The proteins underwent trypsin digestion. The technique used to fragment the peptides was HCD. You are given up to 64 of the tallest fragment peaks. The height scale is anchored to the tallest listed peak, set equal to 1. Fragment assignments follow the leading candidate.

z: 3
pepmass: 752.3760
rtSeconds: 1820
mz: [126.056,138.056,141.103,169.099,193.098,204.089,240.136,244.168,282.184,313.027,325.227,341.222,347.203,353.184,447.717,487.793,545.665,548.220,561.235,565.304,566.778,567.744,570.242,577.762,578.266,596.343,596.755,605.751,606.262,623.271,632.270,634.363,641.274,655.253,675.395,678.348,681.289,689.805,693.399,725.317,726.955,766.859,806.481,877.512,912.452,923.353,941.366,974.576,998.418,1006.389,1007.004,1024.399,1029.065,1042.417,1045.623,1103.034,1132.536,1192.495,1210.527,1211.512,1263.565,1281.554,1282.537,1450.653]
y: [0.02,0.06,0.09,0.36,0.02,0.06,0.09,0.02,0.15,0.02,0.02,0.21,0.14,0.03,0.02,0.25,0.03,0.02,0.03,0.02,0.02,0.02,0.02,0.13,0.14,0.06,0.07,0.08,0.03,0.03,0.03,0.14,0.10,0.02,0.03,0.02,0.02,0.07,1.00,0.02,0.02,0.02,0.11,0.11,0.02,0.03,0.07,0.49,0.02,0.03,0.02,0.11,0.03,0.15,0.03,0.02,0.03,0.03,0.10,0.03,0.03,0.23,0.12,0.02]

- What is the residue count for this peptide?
  22 residues long.

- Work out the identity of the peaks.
  m/z 244.17: y2+ +PK
m/z 341.22: y3+ +P
m/z 596.34: y6+ +PSA
m/z 693.40: y7+ +P
m/z 347.20: y7++
m/z 806.48: y8+ +L
m/z 877.51: y9+ +A
m/z 974.58: y10+ +P
m/z 487.79: y10++
m/z 1045.62: y11+ +A
m/z 941.37: b8+
m/z 1042.42: b9+ +T
m/z 570.24: b10++ +P
m/z 1210.53: b11+ +A
m/z 605.75: b11++
m/z 1281.55: b12+ +A
m/z 641.27: b12++
m/z 689.81: b13++ +P
m/z 725.32: b14++ +A
m/z 675.40: y7-H2O+
m/z 923.35: b8-H2O+
m/z 1024.40: b9-H2O+
m/z 561.24: b10-H2O++
m/z 1192.50: b11-H2O+
m/z 596.76: b11-H2O++
m/z 632.27: b12-H2O++
m/z 681.29: b13-NH3++
m/z 141.10: internal-PA-CO
m/z 169.10: internal-PA
m/z 240.14: internal-PAA
m/z 282.18: internal-PAL
m/z 353.18: internal-PPSA

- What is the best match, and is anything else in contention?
  ENTENHSETPAAPALPPSAPPK
Chance of being right: 99%

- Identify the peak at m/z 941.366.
  The ion at m/z 941.366 is b8+, corresponding to the first 8 residues (ENTENHSE), charge 1+.

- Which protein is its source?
  Phosphatase and actin regulator 2 (PHACTR2, O75167), residues 141 to 162.

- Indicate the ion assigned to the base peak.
  Ion: y7+. m/z: 693.399. Corresponds to the last 7 residues (PPSAPPK), charge 1+.

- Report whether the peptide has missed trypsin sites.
  No missed sites.